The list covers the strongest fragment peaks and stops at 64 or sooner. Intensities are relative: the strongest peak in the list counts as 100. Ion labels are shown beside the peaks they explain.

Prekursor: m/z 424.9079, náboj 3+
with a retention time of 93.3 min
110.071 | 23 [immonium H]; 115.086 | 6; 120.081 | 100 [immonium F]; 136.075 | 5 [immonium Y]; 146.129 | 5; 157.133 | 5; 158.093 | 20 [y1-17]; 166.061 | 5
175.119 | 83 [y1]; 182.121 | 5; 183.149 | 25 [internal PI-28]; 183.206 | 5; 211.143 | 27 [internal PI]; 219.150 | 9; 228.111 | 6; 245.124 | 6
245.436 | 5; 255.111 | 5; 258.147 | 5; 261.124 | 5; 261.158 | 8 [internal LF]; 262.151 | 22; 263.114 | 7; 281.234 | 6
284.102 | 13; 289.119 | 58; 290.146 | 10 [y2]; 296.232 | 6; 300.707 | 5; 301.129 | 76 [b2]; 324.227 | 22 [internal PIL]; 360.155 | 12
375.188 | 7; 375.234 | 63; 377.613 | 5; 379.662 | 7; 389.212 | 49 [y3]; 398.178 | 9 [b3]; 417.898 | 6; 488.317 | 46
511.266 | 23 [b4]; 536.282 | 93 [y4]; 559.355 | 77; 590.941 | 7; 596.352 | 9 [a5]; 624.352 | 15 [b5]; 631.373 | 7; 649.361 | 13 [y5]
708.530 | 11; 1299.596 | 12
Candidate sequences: {"YHPILLFVDR": "99%"}
Calculated monoisotopic mass: 1271.7026 Da; Precursor error: -0.6 ppm; Bond coverage: 8 of 9; Taxon: Apis mellifera; Order not fixed by the main ion series: Y1-H2

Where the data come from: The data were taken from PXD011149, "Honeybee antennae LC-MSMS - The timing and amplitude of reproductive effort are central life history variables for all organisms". The sample was taken from Apis mellifera. Nurse bee antennae homogenized in liquid nitrogen, urea/thiourea/CHAPS lysis, trypsin digestion, high pH reversed-phase fractionation into 7 fractions; nano-LC-MS/MS on Q Exactive HF with EASY-nLC 1200; label-free quantification in PEAKS. Digest: trypsin.